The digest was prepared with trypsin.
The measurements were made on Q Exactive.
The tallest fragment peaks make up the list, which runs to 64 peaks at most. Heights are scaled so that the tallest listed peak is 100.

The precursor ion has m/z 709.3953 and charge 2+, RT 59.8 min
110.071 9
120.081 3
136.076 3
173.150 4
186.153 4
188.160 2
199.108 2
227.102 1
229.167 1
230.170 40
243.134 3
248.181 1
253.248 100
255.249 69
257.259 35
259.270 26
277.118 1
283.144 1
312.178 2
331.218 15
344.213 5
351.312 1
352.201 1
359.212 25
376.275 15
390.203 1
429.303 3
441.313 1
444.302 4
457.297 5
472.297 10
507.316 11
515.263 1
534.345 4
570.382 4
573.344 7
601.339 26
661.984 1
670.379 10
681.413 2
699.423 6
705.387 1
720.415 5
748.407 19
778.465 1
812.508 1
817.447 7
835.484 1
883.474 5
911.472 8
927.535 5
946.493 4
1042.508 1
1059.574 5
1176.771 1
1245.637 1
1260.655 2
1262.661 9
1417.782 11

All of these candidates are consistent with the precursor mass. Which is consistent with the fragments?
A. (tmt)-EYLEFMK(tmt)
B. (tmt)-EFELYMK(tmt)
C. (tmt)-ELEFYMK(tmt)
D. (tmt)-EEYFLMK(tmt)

Best fit: C
Count of matched b and y ions: 6 for A, 8 for B, 12 for C and 6 for D.

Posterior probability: 0.99
Fragment matches:
immonium F 120.08
immonium Y 136.08
tag ion 230.17
a1 331.22
b1 359.21
y1 376.28
internal LEF 390.20
a2 444.30
b2 472.30
y2 507.32
a3 573.34
b3 601.34
y3 670.38
a4 720.42
b4 748.41
y4 817.45
a5 883.47
b5 911.47
y5 946.49
b6 1042.51
y6 1059.57
precursor 1417.78
Further peaks fit a co-eluting peptide: (tmt)-NILEIDHPEGPFGTK(tmt)/3 at m/z 709.06, with b2 457.30, y3 534.35, b3 570.38, y4 681.41, b4 699.42, y5 778.47, b5 812.51, y6 835.48, b6 927.54